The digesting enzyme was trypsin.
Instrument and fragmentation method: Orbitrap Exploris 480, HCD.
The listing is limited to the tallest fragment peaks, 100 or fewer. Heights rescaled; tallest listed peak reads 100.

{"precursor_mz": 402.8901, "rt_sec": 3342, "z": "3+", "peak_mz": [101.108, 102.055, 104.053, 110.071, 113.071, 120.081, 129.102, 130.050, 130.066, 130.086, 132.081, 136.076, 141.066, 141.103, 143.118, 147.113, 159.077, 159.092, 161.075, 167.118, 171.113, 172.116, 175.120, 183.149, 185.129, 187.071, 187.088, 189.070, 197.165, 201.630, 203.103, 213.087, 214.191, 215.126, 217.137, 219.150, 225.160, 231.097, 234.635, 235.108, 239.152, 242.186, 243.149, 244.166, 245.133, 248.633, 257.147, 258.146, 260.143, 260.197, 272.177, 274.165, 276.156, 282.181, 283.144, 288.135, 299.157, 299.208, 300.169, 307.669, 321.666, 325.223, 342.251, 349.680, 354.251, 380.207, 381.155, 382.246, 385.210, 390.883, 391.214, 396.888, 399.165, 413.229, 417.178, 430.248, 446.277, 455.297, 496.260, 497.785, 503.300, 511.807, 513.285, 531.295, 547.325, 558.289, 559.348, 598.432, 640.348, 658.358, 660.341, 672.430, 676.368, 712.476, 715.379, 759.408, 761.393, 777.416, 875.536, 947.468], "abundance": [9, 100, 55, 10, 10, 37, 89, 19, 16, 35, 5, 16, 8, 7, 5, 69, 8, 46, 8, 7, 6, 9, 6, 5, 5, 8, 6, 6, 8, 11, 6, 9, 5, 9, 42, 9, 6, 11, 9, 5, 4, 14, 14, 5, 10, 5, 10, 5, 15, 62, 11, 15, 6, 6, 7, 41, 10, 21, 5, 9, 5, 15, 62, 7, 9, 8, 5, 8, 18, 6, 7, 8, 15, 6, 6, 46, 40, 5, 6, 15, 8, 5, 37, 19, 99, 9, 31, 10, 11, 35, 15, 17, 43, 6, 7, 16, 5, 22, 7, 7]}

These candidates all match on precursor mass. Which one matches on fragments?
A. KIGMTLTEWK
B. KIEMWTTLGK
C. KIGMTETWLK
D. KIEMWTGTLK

The answer is C.

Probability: 99%
Fragment assignments: 147.113 y1 | 260.197 y2 | 446.277 y3 | 547.325 y4 | 274.165 y4(2+) | 676.368 y5 | 777.416 y6 | 242.186 b2 | 299.208 b3 | 430.248 b4 | 531.295 b5 | 660.341 b6 | 761.393 b7 | 947.468 b8 | 129.102 y1-H2O | 130.086 y1-NH3 | 215.126 y3-NH3(2+) | 658.358 y5-H2O | 759.408 y6-H2O | 380.207 y6-H2O(2+) | 225.160 b2-NH3 | 282.181 b3-NH3 | 141.103 b3-H2O(2+) | 513.285 b5-H2O | 257.147 b5-H2O(2+) | 321.666 b6-H2O(2+) | 101.108 a1 | 214.191 a2 | 503.300 a5 | 396.888 parent-H2O(3+) | 143.118 int IG-CO | 161.075 int GM-CO | 171.113 int IG | 189.070 int GM | 203.103 int TE-CO | 213.087 int TE-H2O | 231.097 int TE | 272.177 int WL-CO | 288.135 int TW | 300.169 int WL | 399.165 int ETW-H2O | 417.178 int ETW | 102.055 immonium E | 104.053 immonium M | 159.092 immonium W